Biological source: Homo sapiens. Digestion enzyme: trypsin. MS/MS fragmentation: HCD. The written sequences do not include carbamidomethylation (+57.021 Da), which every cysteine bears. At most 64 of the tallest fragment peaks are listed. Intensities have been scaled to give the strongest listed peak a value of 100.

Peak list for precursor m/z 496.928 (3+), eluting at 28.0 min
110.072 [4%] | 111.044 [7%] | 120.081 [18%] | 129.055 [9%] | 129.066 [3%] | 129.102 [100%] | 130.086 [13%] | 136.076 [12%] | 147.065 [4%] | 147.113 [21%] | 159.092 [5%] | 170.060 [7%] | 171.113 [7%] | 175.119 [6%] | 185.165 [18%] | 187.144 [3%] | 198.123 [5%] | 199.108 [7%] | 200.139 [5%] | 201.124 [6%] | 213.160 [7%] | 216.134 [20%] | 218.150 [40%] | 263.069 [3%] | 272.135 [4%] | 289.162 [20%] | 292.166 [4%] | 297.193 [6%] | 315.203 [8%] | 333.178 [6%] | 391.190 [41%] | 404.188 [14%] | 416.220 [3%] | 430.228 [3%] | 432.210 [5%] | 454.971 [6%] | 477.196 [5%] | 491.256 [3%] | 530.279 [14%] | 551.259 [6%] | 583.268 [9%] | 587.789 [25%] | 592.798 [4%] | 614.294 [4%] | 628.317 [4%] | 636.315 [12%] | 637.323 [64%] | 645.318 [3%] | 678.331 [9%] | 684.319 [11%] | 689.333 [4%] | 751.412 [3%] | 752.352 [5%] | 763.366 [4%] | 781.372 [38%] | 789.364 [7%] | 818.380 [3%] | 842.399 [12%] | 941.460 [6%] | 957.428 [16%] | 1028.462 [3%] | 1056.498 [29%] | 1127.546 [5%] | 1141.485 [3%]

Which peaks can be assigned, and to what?
129.102 (y1-H2O), 130.086 (y1-NH3), 147.113 (y1), 198.123 (b2-H2O), 199.108 (b2-NH3), 200.139 (y2-H2O), 201.124 (y2-NH3), 216.134 (b2), 218.150 (y2), 297.193 (b3-H2O), 315.203 (b3), 333.178 (y3), 416.220 (y7++), 430.228 (b4), 491.256 (p-NH3+++), 530.279 (y9++), 587.789 (y10++), 628.317 (y11-H2O++), 636.315 (b11++), 637.323 (y11++)

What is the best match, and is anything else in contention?
SKVDLDRLNDDAK [firm]

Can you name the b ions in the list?
b2, b3, b4 and b11.